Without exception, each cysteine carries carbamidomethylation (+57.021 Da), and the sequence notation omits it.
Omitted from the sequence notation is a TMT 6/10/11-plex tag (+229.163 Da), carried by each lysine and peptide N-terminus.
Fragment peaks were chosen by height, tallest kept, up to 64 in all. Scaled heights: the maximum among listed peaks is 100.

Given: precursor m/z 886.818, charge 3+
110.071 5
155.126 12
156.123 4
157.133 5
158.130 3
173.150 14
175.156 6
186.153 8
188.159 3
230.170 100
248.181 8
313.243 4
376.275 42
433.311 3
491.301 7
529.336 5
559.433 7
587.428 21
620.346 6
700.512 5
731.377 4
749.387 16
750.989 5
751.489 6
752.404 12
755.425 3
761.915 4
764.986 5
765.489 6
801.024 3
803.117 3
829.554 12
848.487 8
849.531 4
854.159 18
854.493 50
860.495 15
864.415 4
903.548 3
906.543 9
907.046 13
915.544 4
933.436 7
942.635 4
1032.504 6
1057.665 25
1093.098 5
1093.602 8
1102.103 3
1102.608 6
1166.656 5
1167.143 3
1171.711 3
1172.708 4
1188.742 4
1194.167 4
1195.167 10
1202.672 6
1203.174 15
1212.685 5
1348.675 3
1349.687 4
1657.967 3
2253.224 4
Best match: KIEIDNKVS[+79.9663]DEEDK
Posterior probability: 0.99
Lower-ranked matches: none in contention
Modified residues: phosphorylation on S9; Monoisotopic mass: 2657.4336 Da; Intensity explained: 66%; Cleavages seen: 12 of 13; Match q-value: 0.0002; Order not shown by the fragments: V8-S9
Fragment assignments: 230.17 whole tag, 854.49 parent-H3PO4(3+)+i, 376.28 y1, 1057.67 b5, 587.43 b1, 854.16 parent-H3PO4(3+), 749.39 y4, 907.05 b10-H3PO4(2+)+i, 752.40 y9-H3PO4(2+), 829.55 b3, 906.54 b10-H3PO4(2+), 1093.60 b13-H3PO4(2+)+i, 933.44 y6-H3PO4, 559.43 a1, 491.30 y2, 765.49 b7(2+)+i, 1032.50 y7-H3PO4, 620.35 y3, 764.99 b7(2+), 529.34 b5(2+), 700.51 b2, 1093.10 b13-H3PO4(2+), 942.64 b4, 731.38 y4-H2O, 864.42 y5, 1172.71 b6+i, 1171.71 b6

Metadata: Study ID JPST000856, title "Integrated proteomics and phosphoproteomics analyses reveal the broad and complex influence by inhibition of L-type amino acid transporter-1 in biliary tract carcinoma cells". The sample was sourced from Homo sapiens. Experimental condition: strain: HuCCT1; material: biliary tract cancer cells; extract: IMAC phosphopeptide enrichment. Enzymatic digestion was performed using trypsin. The spectra were recorded on Q Exactive.